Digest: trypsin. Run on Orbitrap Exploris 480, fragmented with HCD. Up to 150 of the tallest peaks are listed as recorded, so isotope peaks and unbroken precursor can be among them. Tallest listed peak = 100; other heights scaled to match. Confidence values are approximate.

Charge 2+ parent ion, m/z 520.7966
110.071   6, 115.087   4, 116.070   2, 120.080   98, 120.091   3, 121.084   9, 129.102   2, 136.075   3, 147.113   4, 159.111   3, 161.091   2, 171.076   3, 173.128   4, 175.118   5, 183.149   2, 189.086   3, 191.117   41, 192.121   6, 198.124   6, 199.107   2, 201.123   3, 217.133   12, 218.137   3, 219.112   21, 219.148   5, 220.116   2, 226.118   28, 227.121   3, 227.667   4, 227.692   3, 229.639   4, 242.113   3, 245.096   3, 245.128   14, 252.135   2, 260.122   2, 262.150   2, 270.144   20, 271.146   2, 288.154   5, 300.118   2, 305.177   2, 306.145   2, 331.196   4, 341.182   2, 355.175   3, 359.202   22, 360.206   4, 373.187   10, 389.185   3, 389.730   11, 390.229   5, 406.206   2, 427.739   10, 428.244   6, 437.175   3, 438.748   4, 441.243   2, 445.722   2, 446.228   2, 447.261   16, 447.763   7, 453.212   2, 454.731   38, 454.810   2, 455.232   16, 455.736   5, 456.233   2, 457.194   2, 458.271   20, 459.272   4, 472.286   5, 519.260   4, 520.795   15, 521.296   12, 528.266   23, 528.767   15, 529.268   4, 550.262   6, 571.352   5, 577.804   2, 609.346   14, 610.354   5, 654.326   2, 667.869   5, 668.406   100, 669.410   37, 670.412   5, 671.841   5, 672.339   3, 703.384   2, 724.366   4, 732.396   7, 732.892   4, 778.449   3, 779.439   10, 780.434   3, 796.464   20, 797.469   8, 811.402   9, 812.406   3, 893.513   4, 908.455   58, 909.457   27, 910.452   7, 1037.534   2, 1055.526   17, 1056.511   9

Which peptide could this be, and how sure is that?
FPQPIPVSR [very strong, 99%]

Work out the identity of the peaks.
{"175.118": "y1+", "262.150": "y2+", "458.271": "y4+", "229.639": "y4++", "571.352": "y5+", "668.406": "y6+", "796.464": "y7+", "893.513": "y8+", "447.261": "y8++", "245.128": "b2+", "373.187": "b3+", "779.439": "b7+", "441.243": "y4-NH3+", "778.449": "y7-H2O+", "389.730": "y7-H2O++", "438.748": "y8-NH3++", "355.175": "b3-H2O+", "453.212": "b4-NH3+", "217.133": "a2+", "520.795": "precursor++", "198.124": "int PQ-CO", "226.118": "int PQ", "120.080": "imm(F)", "121.084": "imm(F) isotope", "218.137": "a2+ isotope", "227.121": "int PQ isotope", "390.229": "y7-H2O++ isotope", "447.763": "y8++ isotope", "459.272": "y4+ isotope", "521.296": "precursor++ isotope", "669.410": "y6+ isotope", "670.412": "y6+ 2nd isotope", "797.469": "y7+ isotope"}
Probable co-eluting peptide: FASTVFPSDHIPSR (3+, m/z 520.93): b2+ 219.112, b3+ 306.145, y3+ 359.202, y4+ 472.286, y5+ 609.346, y6+ 724.366, y7+ 811.402, y8+ 908.455, y9+ 1055.526